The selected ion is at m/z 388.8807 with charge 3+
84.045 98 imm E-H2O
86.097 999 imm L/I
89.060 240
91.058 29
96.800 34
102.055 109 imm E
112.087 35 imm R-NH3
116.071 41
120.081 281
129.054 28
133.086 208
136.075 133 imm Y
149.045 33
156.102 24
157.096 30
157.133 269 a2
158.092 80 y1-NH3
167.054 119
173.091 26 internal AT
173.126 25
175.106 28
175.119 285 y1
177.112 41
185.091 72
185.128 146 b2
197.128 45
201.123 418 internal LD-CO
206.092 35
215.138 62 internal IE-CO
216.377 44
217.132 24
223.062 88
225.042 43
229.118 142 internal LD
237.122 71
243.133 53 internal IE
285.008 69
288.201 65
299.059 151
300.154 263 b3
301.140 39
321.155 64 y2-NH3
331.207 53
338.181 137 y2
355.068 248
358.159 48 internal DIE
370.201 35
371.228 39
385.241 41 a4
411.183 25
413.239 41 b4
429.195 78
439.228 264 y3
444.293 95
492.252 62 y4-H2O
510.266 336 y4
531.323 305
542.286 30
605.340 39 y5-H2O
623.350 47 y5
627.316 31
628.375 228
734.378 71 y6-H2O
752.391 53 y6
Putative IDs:
1) ALDIEIATYR | 0.75
2) ALDLEIATYR | 0.20
The sequence fits with Ile and with Leu.
Precursor neutral mass: 1163.620 Da

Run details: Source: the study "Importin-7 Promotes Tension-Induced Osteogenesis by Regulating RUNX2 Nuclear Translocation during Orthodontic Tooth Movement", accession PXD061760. The biological material was derived from Rattus norvegicus. Conditions of this sample: material: bone marrow mesenchymal stem cells (lysate); pull-down: anti-IPO7 antibody; extract: immunoprecipitate. Cleavage enzyme: trypsin. Spectra from Q Exactive. Note that fragments of known charge are reported as if singly charged.